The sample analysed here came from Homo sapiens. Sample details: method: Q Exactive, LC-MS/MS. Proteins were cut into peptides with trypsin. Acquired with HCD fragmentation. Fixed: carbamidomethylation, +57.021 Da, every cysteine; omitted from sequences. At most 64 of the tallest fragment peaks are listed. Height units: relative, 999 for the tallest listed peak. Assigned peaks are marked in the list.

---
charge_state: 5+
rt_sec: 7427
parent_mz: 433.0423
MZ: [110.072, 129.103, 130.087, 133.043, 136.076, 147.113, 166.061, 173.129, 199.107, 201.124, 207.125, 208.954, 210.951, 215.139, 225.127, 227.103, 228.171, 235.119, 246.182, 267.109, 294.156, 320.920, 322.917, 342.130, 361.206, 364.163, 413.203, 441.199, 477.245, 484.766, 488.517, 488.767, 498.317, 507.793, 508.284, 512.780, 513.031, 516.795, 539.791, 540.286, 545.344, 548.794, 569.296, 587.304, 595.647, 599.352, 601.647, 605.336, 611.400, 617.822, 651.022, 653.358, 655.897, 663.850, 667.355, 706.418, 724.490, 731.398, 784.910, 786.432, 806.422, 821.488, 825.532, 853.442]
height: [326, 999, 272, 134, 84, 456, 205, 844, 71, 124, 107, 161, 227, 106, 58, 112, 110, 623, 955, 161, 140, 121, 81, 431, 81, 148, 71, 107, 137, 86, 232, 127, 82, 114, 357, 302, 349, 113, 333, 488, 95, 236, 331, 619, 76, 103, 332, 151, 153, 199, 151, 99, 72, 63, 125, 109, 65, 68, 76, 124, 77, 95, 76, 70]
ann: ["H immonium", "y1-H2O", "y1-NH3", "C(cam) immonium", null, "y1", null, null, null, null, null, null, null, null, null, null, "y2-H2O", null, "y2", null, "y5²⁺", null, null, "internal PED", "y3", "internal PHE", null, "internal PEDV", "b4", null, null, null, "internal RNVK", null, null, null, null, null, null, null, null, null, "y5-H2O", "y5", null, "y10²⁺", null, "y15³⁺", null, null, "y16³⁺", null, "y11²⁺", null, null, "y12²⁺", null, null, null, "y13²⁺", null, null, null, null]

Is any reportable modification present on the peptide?
Nope.

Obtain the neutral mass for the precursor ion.
Evaluating 5 × (m/z − 1.00728) gives 2160.175 Da.

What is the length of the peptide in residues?
Number of residues: 18.

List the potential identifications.
- LPHELCTLIRNVKPEDVK 99%